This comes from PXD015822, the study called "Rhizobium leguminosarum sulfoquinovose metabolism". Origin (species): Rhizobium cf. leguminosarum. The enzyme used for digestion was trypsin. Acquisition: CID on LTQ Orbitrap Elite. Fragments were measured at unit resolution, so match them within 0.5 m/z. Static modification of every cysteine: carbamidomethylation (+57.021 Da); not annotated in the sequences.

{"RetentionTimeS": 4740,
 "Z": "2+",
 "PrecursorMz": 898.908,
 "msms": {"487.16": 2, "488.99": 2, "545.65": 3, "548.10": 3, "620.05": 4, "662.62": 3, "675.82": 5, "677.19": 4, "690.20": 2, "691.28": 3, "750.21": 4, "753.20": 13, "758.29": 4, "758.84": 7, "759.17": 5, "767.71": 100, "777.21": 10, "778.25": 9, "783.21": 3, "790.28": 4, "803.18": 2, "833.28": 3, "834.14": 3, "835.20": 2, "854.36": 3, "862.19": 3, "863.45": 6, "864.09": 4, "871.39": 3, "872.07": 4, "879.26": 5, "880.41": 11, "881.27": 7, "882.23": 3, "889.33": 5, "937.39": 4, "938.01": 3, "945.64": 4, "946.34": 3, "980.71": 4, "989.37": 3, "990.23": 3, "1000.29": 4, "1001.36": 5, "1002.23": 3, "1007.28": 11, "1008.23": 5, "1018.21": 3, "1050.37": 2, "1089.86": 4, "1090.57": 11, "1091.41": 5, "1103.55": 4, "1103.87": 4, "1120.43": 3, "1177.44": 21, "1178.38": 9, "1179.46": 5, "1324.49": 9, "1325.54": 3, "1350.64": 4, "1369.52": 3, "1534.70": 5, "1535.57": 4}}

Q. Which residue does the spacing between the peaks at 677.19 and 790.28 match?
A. Gap: 113.09 | Match: leucine or isoleucine (L/I) | Residue mass: 113.08

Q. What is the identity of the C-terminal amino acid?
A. That is arginine (R).

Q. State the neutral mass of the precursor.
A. From (m/z − 1.00728) × 2 we get 1795.801 Da.

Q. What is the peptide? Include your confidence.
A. MMPLFGIQETEEESR 0.99

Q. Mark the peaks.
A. y6+ (750.21), y7+ (879.26), y8+ (1007.28), y10+ (1177.44), y11+ (1324.49), y13+ (1534.70), y13++ (767.71), y14++ (833.28), b6+ (677.19), b7+ (790.28), b13+ (1535.57), y7-NH3+ (862.19), y8-H2O+ (989.37), y8-NH3+ (990.23), y8+ isotope (1008.23), y10+ isotope (1178.38), y11+ isotope (1325.54)

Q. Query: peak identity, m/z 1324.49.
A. m/z 1324.49: y11+, the last 11 residues (FGIQETEEESR), charge 1+.

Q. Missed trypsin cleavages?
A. Missed sites: 0.

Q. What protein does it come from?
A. exopolyphosphatase (A4U53_10200, A0A179B922, Rhizobium leguminosarum), residues 344 to 358; number of other genes with the same peptide: 4.